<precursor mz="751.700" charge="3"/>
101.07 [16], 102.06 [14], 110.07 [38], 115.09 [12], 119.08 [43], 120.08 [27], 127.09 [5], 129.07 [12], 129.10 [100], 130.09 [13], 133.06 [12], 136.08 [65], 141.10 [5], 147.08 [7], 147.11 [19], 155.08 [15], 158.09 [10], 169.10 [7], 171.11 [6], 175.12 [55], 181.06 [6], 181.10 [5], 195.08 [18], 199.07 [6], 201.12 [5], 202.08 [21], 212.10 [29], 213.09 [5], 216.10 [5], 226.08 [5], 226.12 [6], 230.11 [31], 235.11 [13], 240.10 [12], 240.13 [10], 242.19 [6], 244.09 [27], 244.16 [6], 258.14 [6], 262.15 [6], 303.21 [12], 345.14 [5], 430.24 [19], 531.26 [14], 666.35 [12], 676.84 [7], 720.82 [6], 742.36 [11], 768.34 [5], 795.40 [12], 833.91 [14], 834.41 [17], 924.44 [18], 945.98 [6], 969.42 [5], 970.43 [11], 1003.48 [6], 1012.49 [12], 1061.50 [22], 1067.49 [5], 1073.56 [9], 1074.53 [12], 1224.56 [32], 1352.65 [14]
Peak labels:
y1	175.12
y2	262.15
y5	666.35
y6	795.40
y7	924.44
y8	1061.50
y8^2	531.26
y9	1224.56
y10	1352.65
y10^2	676.84
y13^2	834.41
y16^2	1012.49
b2	230.11
b3	345.14
y1-NH3	158.09
y15-H2O^2	945.98
y16-H2O^2	1003.48
b2-H2O	212.10
b2-NH3	213.09
internal IS	201.12
internal QD-CO	216.10
internal EK-H2O	240.13
internal IK	242.19
internal QD	244.09
internal EK	258.14
imm(Q)	101.07
imm(E)	102.06
imm(H)	110.07
imm(F)	120.08
imm(Y)	136.08
Leading candidate: TQDQISN(+0.98)IKYHEEFEKSR
Estimated probability: 0.70
Not ruled out: TQDQ(+0.98)ISNIKYHEEFEKSR [0.25]
These differ only in where the modification sits.
Protein match: LIM and SH3 domain protein 1 (LASP1, Q14847)

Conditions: The sample analysed here came from Homo sapiens. Experimental condition: material: peripheral blood mononuclear cells; treatment: inflammatory stimulation plus dexamethasone; extract: nuclear proteins; method: Q Exactive LC-MS/MS. Digestion was done with trypsin. Peptides were fragmented with HCD.